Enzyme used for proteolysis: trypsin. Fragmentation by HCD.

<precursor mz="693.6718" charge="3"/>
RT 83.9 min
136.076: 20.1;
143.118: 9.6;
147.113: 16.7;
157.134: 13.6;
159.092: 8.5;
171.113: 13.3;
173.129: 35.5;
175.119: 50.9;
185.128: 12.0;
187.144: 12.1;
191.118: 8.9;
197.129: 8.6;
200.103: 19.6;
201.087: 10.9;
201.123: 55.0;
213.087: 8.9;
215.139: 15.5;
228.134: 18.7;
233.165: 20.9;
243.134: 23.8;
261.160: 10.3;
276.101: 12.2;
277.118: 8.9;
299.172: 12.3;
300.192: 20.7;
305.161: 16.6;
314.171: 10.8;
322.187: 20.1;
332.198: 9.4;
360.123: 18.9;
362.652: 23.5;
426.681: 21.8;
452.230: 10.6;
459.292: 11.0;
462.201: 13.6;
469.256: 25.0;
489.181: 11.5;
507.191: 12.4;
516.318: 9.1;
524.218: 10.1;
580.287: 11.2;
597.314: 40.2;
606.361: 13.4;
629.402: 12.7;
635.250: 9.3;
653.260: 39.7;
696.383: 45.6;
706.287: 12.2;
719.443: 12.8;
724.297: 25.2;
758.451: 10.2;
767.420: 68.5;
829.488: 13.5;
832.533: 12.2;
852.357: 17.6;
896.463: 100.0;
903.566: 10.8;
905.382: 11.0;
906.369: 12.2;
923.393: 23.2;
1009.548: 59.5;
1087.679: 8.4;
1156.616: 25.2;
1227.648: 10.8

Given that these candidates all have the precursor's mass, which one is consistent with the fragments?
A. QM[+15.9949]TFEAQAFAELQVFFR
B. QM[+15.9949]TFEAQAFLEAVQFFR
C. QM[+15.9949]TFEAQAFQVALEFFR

Answer: B, QM[+15.9949]TFEAQAFLEAVQFFR.

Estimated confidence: 0.99
Marked peaks: 143.12: int. AV-CO; 171.11: int. AV; 175.12: y1; 200.10: int. AQ; 201.09: int. EA; 215.14: int. LE-CO; 228.13: int. VQ; 233.17: int. FL-CO; 243.13: int. LE; 261.16: int. FL; 276.10: b2; 277.12: int. FE; 299.17: int. AVQ; 305.16: y2-NH3; 314.17: int. LEA; 322.19: y2; 332.20: int. AFL; 360.12: b3-NH3; 452.23: y3-NH3; 469.26: y3; 507.19: b4-NH3; 524.22: b4; 580.29: y4-NH3; 597.31: y4; 635.25: b5-H2O; 653.26: b5; 696.38: y5; 706.29: b6-H2O; 724.30: b6; 767.42: y6; 852.36: b7; 896.46: y7; 905.38: b8-H2O; 906.37: b8-NH3; 923.39: b8; 1009.55: y8; 1156.62: y9; 1227.65: y10